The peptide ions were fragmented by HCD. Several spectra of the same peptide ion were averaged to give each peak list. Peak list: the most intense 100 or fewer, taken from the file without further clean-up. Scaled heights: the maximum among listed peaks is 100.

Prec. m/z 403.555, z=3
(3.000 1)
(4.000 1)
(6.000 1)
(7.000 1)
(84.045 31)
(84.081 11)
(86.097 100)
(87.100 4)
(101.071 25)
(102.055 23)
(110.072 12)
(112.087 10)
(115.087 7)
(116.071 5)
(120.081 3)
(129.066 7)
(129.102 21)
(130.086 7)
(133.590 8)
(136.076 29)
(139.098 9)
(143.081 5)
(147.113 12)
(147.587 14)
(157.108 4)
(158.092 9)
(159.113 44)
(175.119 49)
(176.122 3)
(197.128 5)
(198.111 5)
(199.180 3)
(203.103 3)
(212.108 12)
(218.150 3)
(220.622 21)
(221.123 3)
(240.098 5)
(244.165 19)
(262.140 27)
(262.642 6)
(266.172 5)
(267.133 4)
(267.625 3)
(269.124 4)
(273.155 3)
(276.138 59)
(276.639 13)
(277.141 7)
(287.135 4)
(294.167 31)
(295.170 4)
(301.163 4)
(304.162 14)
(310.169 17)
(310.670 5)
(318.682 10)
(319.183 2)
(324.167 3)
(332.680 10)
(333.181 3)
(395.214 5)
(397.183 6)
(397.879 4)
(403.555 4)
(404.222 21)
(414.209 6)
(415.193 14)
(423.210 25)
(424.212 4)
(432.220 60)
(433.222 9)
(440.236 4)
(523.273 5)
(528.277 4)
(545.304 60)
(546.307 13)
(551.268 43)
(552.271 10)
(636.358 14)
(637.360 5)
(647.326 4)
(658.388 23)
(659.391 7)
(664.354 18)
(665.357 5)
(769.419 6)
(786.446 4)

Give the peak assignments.
175.119 = y1, 304.162 = y2, 432.220 = y3, 545.304 = y4, 273.155 = y4++, 658.388 = y5, 786.446 = y6, 294.167 = b2, 147.587 = b2++, 423.210 = b3, 212.108 = b3++, 551.268 = b4, 276.138 = b4++, 664.354 = b5, 332.680 = b5++, 157.108 = y1-H2O, 158.092 = y1-NH3, 287.135 = y2-NH3, 414.209 = y3-H2O, 415.193 = y3-NH3, 528.277 = y4-NH3, 769.419 = y6-NH3, 203.103 = b3-H2O++, 267.133 = b4-H2O++, 267.625 = b4-NH3++, 647.326 = b5-NH3, 324.167 = b5-NH3++, 266.172 = a2, 395.214 = a3, 523.273 = a4, 636.358 = a5, 397.879 = parent-NH3+++, 403.555 = parent+++, 84.045 = immonium E-H2O, 86.097 = immonium L/I, 101.071 = immonium Q, 102.055 = immonium E, 110.072 = immonium H, 112.087 = immonium R-NH3, 87.100 = immonium L/I isotope, 176.122 = y1 isotope, 276.639 = b4++ isotope, 277.141 = b4++ 2nd isotope, 295.170 = b2 isotope, 333.181 = b5++ isotope, 424.212 = b3 isotope, 433.222 = y3 isotope, 546.307 = y4 isotope, 552.271 = b4 isotope, 637.360 = a5 isotope, 659.391 = y5 isotope, 665.357 = b5 isotope

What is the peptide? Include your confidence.
RHEQLLQER (confidence 99%)